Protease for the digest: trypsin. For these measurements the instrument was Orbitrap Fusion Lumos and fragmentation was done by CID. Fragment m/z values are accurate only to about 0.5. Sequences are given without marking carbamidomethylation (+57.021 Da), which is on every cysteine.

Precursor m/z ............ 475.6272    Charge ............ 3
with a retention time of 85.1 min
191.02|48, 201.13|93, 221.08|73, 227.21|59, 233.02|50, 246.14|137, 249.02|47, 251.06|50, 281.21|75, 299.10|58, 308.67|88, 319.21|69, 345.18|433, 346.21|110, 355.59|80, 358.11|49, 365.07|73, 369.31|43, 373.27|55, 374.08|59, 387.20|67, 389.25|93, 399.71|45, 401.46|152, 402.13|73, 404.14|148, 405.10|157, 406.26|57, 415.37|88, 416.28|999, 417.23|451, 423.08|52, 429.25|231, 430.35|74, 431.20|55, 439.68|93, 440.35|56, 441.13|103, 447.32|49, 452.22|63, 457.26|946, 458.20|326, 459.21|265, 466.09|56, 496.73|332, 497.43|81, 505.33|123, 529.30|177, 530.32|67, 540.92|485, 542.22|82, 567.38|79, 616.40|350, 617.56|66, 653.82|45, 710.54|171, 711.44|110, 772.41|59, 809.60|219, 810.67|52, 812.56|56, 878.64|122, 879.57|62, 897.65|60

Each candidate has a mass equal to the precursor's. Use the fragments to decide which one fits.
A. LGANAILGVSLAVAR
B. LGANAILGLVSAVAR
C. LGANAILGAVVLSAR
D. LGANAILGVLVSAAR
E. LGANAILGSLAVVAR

Candidate A, LGANAILGVSLAVAR. Matched fragment ions of the b and y series: 12 for A, 8 for B, 6 for C, 10 for D and 7 for E.

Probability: 99%
Marked peaks:
- y2, 246.14
- y6^2, 308.67
- y3, 345.18
- b8^2, 355.59
- b9^2, 405.10
- y4, 416.28
- b11^2, 505.33
- y5, 529.30
- y5 isotope, 530.32
- b12^2, 540.92
- y6, 616.40
- y6 isotope, 617.56
- b8, 710.54
- y8, 772.41
- b9, 809.60
- b9 isotope, 810.67